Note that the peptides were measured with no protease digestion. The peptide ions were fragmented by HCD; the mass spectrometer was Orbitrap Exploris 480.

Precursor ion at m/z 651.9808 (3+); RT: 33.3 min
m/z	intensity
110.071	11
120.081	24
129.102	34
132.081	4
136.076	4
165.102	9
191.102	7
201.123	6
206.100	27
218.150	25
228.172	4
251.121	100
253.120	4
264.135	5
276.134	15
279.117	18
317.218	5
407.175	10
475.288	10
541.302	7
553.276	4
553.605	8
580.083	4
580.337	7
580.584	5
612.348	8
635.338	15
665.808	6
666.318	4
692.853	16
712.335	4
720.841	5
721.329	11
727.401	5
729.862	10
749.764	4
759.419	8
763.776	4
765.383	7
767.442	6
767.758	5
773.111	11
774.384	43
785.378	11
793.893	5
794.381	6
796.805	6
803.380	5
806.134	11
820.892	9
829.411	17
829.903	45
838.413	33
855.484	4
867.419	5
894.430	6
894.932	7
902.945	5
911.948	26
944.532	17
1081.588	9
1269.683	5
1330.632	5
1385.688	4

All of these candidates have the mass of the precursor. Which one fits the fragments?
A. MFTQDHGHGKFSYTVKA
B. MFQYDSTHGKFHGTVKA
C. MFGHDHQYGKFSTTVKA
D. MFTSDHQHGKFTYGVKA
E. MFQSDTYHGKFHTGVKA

Answer B: MFQYDSTHGKFHGTVKA. b and y ions that find a matching peak: 5 for A, 15 for B, 5 for C, 5 for D and 13 for E.

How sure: 0.99
Interpreted peaks: y2 at 218.150; y3 at 317.218; y5 at 475.288; y6 at 612.348; y7 at 759.419; y9 at 944.532; y10 at 1081.588; y10++ at 541.302; y12++ at 635.338; y13++ at 692.853; y14++ at 774.384; y15++ at 838.413; y16++ at 911.948; b2 at 279.117; b3 at 407.175; y2-NH3 at 201.123; y14-H2O++ at 765.383; y15-H2O++ at 829.411; y15-NH3++ at 829.903; y16-H2O++ at 902.945; a2 at 251.121; internal-VK at 228.172; internal-FQ at 276.134; imm H at 110.071; imm F at 120.081; imm Y at 136.076